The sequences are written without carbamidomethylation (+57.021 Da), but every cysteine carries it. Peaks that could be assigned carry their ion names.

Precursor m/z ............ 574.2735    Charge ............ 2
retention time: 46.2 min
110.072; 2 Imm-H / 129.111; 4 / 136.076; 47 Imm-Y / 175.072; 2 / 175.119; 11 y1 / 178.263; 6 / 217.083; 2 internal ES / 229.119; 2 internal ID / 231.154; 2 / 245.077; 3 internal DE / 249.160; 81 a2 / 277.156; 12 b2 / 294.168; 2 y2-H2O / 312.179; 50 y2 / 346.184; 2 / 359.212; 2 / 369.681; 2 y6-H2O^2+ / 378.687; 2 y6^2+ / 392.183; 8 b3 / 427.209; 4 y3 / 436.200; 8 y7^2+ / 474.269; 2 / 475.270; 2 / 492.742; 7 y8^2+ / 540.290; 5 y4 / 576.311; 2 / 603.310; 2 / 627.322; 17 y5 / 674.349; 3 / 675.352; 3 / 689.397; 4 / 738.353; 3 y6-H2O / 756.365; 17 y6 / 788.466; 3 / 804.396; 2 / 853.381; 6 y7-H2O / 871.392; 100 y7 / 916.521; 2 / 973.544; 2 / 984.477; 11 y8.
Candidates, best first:
1. YIDESLDHR	0.99
Modifications: none
Elemental formula: C49H74N14O18
Theoretical neutral mass: 1146.5306 Da
Error: +1.7 ppm
Source protein: 6-carboxy-5,6,7,8-tetrahydropterin synthase (exsC, Q2K3W9)
Precursor neutral mass: 1146.532 Da

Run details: Sample: Rhizobium etli CFN 42. Sample details: strain: CFN42; material: free-living cells; setting: free-living culture; time: 6 h growth; medium: minimal medium with ammonium chloride and succinate. The protease here was trypsin. The instrument was LTQ, and the fragmentation method was HCD.